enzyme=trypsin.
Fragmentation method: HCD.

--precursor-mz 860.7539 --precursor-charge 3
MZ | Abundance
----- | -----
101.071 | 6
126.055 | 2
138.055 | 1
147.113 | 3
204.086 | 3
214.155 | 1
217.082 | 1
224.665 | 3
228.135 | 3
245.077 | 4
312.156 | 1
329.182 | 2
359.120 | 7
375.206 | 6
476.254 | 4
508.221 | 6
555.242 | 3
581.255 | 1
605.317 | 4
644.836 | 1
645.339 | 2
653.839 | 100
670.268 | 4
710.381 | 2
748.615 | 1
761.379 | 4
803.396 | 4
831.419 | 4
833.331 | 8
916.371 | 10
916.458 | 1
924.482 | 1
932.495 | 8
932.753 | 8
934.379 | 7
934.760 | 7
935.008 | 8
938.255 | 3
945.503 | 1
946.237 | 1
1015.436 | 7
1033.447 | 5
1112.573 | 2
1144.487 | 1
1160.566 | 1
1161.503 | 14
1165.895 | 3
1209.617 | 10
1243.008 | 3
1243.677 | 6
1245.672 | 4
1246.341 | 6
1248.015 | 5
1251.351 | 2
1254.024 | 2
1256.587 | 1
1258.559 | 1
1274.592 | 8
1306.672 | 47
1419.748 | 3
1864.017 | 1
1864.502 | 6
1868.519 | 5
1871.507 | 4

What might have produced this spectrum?
N(+0.98)ENPVDYTVQIPPSTTYAITPMK - strong

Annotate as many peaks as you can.
mz,ion
147.113,y1 +K
375.206,y3 +PM
476.254,y4 +T
924.482,y8
1112.573,y10 +ST
1209.617,y11 +P
605.317,y11 2+
1306.672,y12 +P
653.839,y12 2+
1419.748,y13 +I
710.381,y13 2+
245.077,b2 +N(+0.98)E
359.120,b3 +N
555.242,b5 +PV
670.268,b6 +D
833.331,b7 +Y
934.379,b8 +T
1033.447,b9 +V
1161.503,b10 +Q
1274.592,b11 +I
644.836,y12-H2O 2+
916.371,b8-H2O
1015.436,b9-H2O
1144.487,b10-NH3
1256.587,b11-H2O
217.082,a2
228.135,internal-VQ
312.156,internal-PVD
329.182,internal-TVQ
101.071,Imm-Q
645.339,y12-H2O 2+ isotope

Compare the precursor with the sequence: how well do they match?
The calculated m/z equals 860.7561; accordingly, the error equals -2.6 ppm.

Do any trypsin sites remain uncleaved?
None were missed.

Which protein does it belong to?
Interleukin enhancer-binding factor 3 (ILF3, Q12906), residues 349 to 371.